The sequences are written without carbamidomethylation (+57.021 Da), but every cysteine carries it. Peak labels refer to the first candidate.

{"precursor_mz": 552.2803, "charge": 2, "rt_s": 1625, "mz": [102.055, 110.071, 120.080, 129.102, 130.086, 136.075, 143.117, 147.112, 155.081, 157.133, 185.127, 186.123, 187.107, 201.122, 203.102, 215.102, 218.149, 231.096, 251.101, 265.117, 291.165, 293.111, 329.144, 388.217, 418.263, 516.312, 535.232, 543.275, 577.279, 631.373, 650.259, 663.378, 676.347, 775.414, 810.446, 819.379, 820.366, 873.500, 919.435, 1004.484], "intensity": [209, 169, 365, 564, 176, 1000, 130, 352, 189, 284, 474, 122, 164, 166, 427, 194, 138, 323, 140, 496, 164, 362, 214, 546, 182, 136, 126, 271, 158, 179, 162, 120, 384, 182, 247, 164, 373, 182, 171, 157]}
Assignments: 147.112 is y1+, 291.165 is y3+, 388.217 is y4+, 516.312 is y5+, 663.378 is y6+, 810.446 is y7+, 293.111 is b2+, 129.102 is y1-H2O+, 130.086 is y1-NH3+, 186.123 is y2-H2O+, 187.107 is y2-NH3+, 265.117 is a2+, 102.055 is immonium E, 120.080 is immonium F, 136.075 is immonium Y
Match: YEFFKPSGK isolated at M+1
Reliability: probable, 90%
Also possible: none
Elemental formula: C54H75N11O14 | Theoretical neutral mass: 1101.5495 Da | Intensity explained: 48% | Cleavages seen: 6 of 8 | Neutral mass: 1102.546 Da (M+1 peak) | Order not shown by the fragments: Y1-E2, S7-G8

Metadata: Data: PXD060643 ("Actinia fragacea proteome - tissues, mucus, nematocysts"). Species: Actinia fragacea. Sample conditions: extract: SDT buffer protein extract, trypsin digest. The proteins were cleaved with trypsin. These are HCD spectra acquired on Q Exactive HF.